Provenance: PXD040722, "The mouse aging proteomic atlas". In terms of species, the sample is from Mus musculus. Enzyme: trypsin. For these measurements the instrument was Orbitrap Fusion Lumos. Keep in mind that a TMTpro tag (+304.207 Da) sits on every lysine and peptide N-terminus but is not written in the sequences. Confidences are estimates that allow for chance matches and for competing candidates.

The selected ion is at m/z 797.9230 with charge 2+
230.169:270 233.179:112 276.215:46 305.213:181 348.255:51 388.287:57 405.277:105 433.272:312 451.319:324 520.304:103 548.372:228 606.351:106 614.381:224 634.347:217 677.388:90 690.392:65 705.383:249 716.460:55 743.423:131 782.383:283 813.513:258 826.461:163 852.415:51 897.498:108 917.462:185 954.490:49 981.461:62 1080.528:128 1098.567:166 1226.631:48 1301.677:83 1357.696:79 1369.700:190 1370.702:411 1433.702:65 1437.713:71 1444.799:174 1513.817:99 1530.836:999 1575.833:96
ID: QSNAM(ox)EYK
Confidence: 99%
Other possibilities: none found
PTMs: oxidation on M5
Calculated monoisotopic mass: 1593.8318 Da
Intensity explained: 43%
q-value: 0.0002
Protein match: Calnexin (Canx, P35564)
Organism: Mus musculus
Order not fixed by the main ion series: none
Peaks accounted for:
whole tag: 305.213
a1: 405.277
b1: 433.272
y1: 451.319
b2: 520.304
a3: 606.351
y2: 614.381
b3: 634.347
a4: 677.388
b4: 705.383
y3: 743.423
y4-CH4SO: 826.461
b5: 852.415
y5-CH4SO: 897.498
b6-CH4SO: 917.462
b6: 981.461
b7-CH4SO: 1080.528
y7-CH4SO: 1098.567